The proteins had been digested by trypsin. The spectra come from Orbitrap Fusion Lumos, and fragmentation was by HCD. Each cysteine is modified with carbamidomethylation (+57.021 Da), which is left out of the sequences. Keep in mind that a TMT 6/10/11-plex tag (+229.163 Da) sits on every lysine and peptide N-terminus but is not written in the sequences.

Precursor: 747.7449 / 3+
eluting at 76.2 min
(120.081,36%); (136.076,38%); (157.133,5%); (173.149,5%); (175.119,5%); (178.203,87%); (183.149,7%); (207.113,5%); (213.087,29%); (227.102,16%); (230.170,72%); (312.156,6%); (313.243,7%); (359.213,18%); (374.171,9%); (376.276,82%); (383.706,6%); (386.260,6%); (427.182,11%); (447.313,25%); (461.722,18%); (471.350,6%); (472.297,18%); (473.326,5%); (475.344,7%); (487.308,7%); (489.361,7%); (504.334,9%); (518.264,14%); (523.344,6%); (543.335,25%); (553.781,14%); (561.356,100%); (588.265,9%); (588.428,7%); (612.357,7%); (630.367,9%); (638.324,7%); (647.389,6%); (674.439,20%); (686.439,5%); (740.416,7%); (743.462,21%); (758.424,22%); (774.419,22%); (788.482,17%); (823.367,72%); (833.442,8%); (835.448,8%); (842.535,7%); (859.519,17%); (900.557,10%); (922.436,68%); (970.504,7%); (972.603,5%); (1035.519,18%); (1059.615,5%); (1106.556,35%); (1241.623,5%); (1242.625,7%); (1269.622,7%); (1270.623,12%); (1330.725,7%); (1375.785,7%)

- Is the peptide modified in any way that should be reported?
  Reportable modification: yes; deamidation on Q2.

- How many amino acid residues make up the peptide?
  16 amino acid residues.

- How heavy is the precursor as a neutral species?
  A neutral mass of 2240.213 Da follows from (m/z − 1.00728) × 3.

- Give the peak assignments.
  376.28 = y1 +K; 504.33 = y2 +Q; 561.36 = y3 +G; 674.44 = y4 +I; 788.48 = y5 +N; 859.52 = y6 +A; 972.60 = y7 +L; 359.21 = b1 +E; 823.37 = b5; 922.44 = b6 +V; 1035.52 = b7 +I; 1106.56 = b8 +A; 1269.62 = b9 +Y; 487.31 = y2-NH3; 1241.62 = a9; 136.08 = Y immonium; 230.17 = tag ion; 1242.63 = a9 13C

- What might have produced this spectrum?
  - EQ(deam)GYDVIAYLANIGQK: 0.95